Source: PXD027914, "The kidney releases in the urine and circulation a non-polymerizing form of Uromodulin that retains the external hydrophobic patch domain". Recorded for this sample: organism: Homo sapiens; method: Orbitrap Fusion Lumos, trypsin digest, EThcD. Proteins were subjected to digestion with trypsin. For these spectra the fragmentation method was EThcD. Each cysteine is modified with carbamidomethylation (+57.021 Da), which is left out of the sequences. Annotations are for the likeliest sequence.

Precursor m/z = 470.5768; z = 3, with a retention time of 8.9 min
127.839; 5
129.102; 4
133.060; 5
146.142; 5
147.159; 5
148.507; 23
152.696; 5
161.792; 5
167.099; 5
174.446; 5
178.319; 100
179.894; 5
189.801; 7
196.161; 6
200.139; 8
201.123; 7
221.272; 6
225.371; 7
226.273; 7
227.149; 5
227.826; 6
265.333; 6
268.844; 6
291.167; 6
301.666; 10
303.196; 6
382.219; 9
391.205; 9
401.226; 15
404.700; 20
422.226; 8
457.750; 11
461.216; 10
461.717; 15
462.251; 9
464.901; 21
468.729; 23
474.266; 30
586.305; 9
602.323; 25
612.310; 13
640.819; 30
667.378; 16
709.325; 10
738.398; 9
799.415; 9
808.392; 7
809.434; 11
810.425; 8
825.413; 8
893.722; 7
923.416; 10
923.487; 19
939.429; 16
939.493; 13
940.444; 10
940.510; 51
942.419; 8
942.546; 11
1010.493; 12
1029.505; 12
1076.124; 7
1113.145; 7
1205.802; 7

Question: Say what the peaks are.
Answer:
474.27	y5
602.32	y6
301.67	y6++
401.23	z4
586.31	z6
799.42	z8
1029.51	z10
709.33	b6
808.39	b7
404.70	b7++
468.73	b8++
382.22	c3
612.31	c5
825.41	c7
1010.49	c9
640.82	c12++
129.10	y1-H2O
200.14	a2
464.90	precursor-NH3+++

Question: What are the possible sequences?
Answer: NIHTENVQGAAQK
Confidence: firm, 99%
Lower-ranked matches: none close

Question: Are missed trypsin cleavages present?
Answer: No missed sites.